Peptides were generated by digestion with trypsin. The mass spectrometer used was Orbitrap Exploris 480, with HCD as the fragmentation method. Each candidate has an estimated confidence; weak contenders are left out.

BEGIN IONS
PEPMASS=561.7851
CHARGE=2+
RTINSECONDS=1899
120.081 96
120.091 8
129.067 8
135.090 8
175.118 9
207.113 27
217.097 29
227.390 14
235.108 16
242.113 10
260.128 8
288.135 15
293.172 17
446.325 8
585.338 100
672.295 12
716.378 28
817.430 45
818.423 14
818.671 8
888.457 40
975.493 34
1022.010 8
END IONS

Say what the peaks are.
175.118 y1 +R | 585.338 y5 | 293.172 y5^2 | 716.378 y6 +M | 817.430 y7 +T | 888.457 y8 +A | 975.493 y9 +S | 235.108 b2 +FS | 217.097 b2-H2O | 288.135 b3-H2O | 207.113 a2 | 120.081 imm F

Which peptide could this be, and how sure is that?
  FSATMPEAIR (0.99)

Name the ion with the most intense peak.
You are looking at y5 at m/z 585.338, which corresponds to the last 5 residues (PEAIR), charge 1+.

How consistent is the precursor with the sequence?
Calculated m/z 561.7842 implies an error of +1.5 ppm.